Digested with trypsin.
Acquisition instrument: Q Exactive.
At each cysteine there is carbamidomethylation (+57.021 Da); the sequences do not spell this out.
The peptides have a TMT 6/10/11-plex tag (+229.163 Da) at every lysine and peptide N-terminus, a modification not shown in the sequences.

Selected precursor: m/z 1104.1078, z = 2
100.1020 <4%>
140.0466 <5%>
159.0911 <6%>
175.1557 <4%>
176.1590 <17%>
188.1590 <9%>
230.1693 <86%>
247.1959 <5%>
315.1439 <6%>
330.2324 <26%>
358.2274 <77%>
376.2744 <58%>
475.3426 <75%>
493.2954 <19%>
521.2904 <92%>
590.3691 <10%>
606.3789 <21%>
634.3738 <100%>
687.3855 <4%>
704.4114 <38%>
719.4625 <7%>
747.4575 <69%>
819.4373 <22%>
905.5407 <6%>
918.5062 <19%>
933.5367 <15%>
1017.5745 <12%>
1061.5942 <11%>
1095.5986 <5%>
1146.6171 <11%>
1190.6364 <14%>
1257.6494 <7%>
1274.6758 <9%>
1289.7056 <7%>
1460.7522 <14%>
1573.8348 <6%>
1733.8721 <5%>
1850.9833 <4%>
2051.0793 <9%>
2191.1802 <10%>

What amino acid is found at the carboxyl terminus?
It is lysine (K).

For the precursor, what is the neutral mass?
Neutral mass = 2 × (m/z − 1.00728) = 2206.201 Da.

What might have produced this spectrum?
1. QYIIWQEVVDNDVK, 99%

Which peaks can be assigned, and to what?
634.3738 = b3, 521.2904 = b2, 230.1693 = intact tag, 358.2274 = b1, 475.3426 = y2, 747.4575 = b4, 376.2744 = y1, 704.4114 = y4, 330.2324 = a1, 819.4373 = y5, 606.3789 = a3, 918.5062 = y6, 493.2954 = a2, 933.5367 = b5, 1190.6364 = b7, 1460.7522 = y10, 1017.5745 = y7, 1146.6171 = y8, 1061.5942 = b6, 590.3691 = y3, 1274.6758 = y9, 1257.6494 = y9-NH3, 719.4625 = a4, 1289.7056 = b8, 1573.8348 = y11, 159.0911 = immonium W, 905.5407 = a5, 315.1439 = int(WQ), 1095.5986 = prec-NH3(2+), 687.3855 = y4-NH3